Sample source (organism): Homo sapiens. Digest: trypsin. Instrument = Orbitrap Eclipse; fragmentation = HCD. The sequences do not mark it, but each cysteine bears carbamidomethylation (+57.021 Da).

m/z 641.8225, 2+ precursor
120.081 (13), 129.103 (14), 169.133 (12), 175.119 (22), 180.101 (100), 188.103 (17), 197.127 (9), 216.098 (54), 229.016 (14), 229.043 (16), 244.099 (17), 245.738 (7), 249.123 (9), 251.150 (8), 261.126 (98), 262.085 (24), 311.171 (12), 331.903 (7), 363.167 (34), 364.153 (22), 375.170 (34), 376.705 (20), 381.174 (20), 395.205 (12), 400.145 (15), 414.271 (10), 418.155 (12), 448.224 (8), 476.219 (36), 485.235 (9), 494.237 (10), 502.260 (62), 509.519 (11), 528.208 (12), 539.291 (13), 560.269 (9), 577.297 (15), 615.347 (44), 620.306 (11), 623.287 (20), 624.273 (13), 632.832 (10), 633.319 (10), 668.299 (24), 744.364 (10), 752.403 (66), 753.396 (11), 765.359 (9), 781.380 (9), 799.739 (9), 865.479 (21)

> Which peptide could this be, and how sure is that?
DSNTLHLPTER
Confidence in the match: 99%

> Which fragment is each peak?
y1	175.119
y6(2+)	376.705
b4-18	400.145
b4	418.155
y4-17	485.235
y4	502.260
y5	615.347
b6	668.299
y6	752.403
b7	781.380
y7	865.479

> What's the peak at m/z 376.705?
The ion y6(2+) gives the peak at m/z 376.705; it corresponds to the last 6 residues (HLPTER), charge 2+.